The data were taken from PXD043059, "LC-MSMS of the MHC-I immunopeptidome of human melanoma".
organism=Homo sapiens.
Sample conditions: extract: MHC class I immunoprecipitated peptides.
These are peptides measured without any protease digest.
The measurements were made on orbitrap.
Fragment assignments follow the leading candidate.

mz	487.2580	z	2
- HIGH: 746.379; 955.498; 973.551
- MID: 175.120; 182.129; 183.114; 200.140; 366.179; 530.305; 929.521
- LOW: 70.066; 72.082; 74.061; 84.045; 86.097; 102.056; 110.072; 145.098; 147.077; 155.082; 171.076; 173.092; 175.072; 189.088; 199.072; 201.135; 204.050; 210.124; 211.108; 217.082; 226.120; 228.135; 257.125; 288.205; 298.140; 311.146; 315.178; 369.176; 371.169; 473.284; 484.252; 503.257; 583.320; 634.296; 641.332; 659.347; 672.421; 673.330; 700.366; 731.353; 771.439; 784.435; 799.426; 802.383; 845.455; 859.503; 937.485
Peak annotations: 175.12 is y1 +R, 288.21 is y2 +L, 473.28 is y4 +GQ, 530.31 is y5 +G, 659.35 is y6 +E, 746.38 is y7 +S, 845.46 is y8 +V, 228.14 is b2 +QV, 641.33 is y6-18, 210.12 is b2-18, 211.11 is b2-17, 298.14 is b3-17, 200.14 is a2, 72.08 is V immonium, 84.05 is E-18 immonium, 86.10 is L/I immonium, 102.06 is E immonium
Rank 1: QVSEGGQLR
Certainty: 99%
Chemical formula: C39H68N14O15; Calculated monoisotopic mass: 972.4989 Da; Precursor mass error: +2.7 ppm; Share of listed intensity explained: 27%; Backbone bonds with an ion: 7 of 8; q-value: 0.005; Species: Homo sapiens; Observed mass: 972.501 Da